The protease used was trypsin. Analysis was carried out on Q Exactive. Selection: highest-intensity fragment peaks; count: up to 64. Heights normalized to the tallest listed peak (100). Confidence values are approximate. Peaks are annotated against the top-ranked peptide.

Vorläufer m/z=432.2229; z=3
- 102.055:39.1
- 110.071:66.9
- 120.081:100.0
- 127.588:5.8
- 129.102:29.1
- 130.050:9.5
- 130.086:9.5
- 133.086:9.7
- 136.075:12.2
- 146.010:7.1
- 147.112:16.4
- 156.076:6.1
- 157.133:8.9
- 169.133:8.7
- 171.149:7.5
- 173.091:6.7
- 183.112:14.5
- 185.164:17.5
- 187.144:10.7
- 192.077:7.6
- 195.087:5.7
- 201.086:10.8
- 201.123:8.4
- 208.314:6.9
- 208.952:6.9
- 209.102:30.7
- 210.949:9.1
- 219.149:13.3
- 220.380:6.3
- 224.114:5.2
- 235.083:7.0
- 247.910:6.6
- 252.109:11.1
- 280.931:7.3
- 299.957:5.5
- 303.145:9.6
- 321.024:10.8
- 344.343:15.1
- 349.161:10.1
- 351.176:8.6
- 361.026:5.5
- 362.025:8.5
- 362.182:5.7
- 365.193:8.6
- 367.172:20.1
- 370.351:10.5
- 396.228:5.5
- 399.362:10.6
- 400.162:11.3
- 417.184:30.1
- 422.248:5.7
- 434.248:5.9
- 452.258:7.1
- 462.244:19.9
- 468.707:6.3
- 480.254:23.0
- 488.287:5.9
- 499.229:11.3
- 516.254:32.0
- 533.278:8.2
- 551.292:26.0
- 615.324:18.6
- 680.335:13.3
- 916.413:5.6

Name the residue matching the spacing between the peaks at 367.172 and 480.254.
The separation is 113.082, consistent with leucine or isoleucine (L/I) at residue mass 113.084.

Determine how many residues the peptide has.
12 amino acid residues.

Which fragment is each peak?
102.055  immonium E
110.071  immonium H
120.081  immonium F
173.091  internal AE-CO
195.087  internal HG
201.086  internal AE
209.102  b2
224.114  internal NH-CO
252.109  internal NH
303.145  y2
349.161  b4-H2O
351.176  internal VNH
367.172  b4
400.162  y3-NH3
417.184  y3
452.258  a5
462.244  b5-H2O
480.254  b5
499.229  y4-NH3
516.254  y4
533.278  b6-H2O
551.292  b6
615.324  y5
680.335  b7

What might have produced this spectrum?
AHGTIAEVVNHF
Confidence in the match: 0.99
Next best: none

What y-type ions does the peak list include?
y2, y3, y4 and y5.

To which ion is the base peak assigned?
m/z 120.081 represents immonium F, namely the immonium ion of phenylalanine.

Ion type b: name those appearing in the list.
b2, b4, b5, b6 and b7.